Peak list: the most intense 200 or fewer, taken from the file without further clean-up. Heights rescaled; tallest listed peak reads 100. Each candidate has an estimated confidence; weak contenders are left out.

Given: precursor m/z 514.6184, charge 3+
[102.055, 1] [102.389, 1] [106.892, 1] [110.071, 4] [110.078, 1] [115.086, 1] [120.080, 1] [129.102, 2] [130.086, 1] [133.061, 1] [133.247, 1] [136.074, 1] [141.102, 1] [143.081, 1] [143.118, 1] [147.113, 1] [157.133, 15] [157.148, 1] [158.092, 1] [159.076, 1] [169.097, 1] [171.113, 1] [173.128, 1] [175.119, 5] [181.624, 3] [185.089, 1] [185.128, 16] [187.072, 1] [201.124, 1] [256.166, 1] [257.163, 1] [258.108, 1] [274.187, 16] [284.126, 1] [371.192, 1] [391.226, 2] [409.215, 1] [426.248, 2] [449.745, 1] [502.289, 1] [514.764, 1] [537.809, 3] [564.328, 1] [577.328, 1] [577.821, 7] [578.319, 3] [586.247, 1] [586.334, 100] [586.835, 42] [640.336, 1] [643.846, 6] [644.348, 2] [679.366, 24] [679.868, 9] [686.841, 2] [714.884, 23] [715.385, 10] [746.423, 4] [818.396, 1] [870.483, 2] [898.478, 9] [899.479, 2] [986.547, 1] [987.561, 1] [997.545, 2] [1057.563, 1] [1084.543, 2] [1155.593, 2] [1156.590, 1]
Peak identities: y1 +R at 175.119, y2 +V at 274.187, y6 at 746.423, y8²⁺ +TR at 502.289, y9²⁺ +A at 537.809, y10²⁺ +P at 586.334, y11²⁺ +D at 643.846, y12²⁺ +A at 679.366, y13²⁺ +A at 714.884, b2 +LA at 185.128, b3 +A at 256.166, b4 +D at 371.192, b7 +PAT at 640.336, y1-NH3 at 158.092, y2-NH3 at 257.163, y8-NH3 at 986.547, y10-H2O²⁺ at 577.328, y10-NH3²⁺ at 577.821, a2 at 157.133, int. AA-CO at 115.086, int. PA-CO at 141.102, int. AA at 143.081, int. AD-CO at 159.076, int. PA at 169.097, int. AD at 187.072, int. AAD at 258.108, int. ADP at 284.126, int. PATR at 426.248, imm. E at 102.055, imm. F at 120.080, y10-NH3²⁺ 13C at 578.319, y10²⁺ 13C at 586.835, y11²⁺ 13C at 644.348, y12²⁺ 13C at 679.868, y13²⁺ 13C at 715.385
First choice: LAADPATRPVFEVR (confidence 99%)
PTMs: none
Molecular formula: C69H112N20O20
Monoisotopic mass: 1540.8362 Da
Bonds covered: 10 of 13
Residues the ladder does not order: P9-E12

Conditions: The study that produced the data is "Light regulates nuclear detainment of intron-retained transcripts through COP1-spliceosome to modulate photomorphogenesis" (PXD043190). Sample origin: Arabidopsis thaliana. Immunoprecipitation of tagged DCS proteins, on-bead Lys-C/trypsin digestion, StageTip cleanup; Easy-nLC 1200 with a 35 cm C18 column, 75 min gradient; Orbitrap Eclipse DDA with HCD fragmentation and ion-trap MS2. Enzyme used for proteolysis: trypsin. The experiment used HCD for fragmentation.